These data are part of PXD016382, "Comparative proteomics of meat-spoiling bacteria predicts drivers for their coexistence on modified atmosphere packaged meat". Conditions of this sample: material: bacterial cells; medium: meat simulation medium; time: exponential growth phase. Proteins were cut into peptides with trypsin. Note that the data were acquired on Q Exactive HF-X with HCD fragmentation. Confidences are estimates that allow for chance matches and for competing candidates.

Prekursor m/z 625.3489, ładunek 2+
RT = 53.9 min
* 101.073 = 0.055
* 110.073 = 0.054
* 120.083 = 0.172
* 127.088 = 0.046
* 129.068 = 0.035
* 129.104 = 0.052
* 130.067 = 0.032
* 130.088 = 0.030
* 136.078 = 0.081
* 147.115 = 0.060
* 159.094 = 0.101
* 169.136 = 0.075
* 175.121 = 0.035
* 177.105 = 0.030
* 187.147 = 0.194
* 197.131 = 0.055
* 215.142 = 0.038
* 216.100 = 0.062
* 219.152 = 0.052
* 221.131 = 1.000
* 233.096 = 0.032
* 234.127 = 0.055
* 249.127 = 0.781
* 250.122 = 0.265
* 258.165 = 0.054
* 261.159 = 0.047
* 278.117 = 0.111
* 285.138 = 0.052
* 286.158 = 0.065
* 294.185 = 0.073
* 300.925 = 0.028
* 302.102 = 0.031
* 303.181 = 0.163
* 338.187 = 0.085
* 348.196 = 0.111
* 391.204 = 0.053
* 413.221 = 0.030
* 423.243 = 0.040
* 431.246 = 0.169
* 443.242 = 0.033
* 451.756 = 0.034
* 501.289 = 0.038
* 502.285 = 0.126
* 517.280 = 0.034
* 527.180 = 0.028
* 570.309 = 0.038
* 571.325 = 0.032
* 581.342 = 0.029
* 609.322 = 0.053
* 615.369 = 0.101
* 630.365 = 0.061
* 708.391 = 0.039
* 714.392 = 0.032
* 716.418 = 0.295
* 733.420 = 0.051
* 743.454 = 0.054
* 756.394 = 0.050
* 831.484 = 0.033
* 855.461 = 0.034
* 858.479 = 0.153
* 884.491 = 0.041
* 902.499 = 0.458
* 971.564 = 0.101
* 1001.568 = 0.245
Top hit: TFVWTLAHFK
Match confidence: almost certain
Modified residues: none | Precursor error: +14.2 ppm | Matched intensity: 67% | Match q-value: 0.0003 | Order not fixed by the main ion series: T1-F2
What each peak is: 110.073 is Imm-H, 120.083 is Imm-F, 129.104 is y1-H2O, 130.088 is y1-NH3, 147.115 is y1, 159.094 is Imm-W, 187.147 is int TL-CO, 197.131 is int TL-H2O, 215.142 is int TL, 221.131 is a2, 249.127 is b2, 258.165 is int VW-CO, 285.138 is int HF, 286.158 is int VW, 294.185 is y2, 348.196 is b3, 423.243 is int TLAH, 431.246 is y3, 443.242 is y7-NH3^2, 451.756 is y7^2, 501.289 is y8^2, 502.285 is y4, 615.369 is y5, 716.418 is y6, 884.491 is y7-H2O, 902.499 is y7, 1001.568 is y8